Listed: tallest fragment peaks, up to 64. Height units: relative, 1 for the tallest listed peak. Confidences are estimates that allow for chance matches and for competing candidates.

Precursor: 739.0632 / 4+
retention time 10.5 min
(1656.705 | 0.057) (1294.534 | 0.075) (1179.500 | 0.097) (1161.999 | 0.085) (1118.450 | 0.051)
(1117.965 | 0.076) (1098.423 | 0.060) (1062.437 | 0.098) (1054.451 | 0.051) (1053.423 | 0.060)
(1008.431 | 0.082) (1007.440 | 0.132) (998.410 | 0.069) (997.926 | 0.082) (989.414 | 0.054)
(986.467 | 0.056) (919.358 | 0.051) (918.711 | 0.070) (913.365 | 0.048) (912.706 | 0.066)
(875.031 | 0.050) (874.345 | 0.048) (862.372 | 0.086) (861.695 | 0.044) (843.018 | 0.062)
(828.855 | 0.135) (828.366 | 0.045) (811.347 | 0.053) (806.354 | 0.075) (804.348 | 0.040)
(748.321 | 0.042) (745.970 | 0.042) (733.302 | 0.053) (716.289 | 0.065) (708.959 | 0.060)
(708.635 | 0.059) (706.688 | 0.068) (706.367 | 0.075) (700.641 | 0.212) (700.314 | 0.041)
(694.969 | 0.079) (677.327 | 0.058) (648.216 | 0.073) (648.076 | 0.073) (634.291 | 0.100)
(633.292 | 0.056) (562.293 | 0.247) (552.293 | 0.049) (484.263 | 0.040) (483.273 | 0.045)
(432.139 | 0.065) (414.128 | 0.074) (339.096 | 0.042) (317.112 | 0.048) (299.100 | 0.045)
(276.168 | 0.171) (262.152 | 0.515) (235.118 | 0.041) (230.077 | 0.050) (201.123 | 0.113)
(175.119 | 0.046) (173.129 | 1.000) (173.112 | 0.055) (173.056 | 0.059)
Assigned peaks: y1 175.119, y2 262.152, y5 562.293, y6 677.327, y7 806.354, y9 1007.440, y11 1179.500, y12 1294.534, y13^2+ 716.289, y15 1656.705, y15^2+ 828.855, y18^2+ 997.926, y19^2+ 1062.437, y19^3+ 708.635, y21^2+ 1161.999, b2 201.123, y9-H2O 989.414, y19-H2O^2+ 1053.423, y20-NH3^2+ 1117.965, b20-H2O^2+ 1008.431, a2 173.129, internal-N[Deamidated]G 173.056, internal-HP 235.118, internal-DSN-H2O 299.100, internal-DSN 317.112
Best candidate: SLNGGSDAQESNHPQHN[Deamidated]GDSNEDGKDSR
Reliability: probable
Mods: deamidation on N17 | Elemental formula: C113H173N41O53 | Theoretical neutral mass: 2952.2102 Da | Precursor error: +4.6 ppm | Share of listed intensity explained: 57% | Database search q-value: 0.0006 | Protein match: PC4 and SFRS1-interacting protein (Psip1, Q99JF8) | Organism: Mus musculus | Precursor neutral mass: 2952.224 Da | Residues whose order the peaks leave open: S1-L2, N3-D7, A8-Q9, S11-H13, P14-Q15, G18-D19, S20-N21, G24-D26

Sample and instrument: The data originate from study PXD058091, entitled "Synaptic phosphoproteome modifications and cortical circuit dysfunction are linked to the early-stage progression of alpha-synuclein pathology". The analysed material came from Mus musculus. Sample details: strain: C57; material: sensorimotor cortex homogenate; treatment: monomeric alpha-synuclein (control); time: 3 months post-injection; extract: phosphopeptide enrichment (PolyMAC). Digestion: trypsin. Fragmentation: HCD; instrument: Orbitrap Fusion Lumos.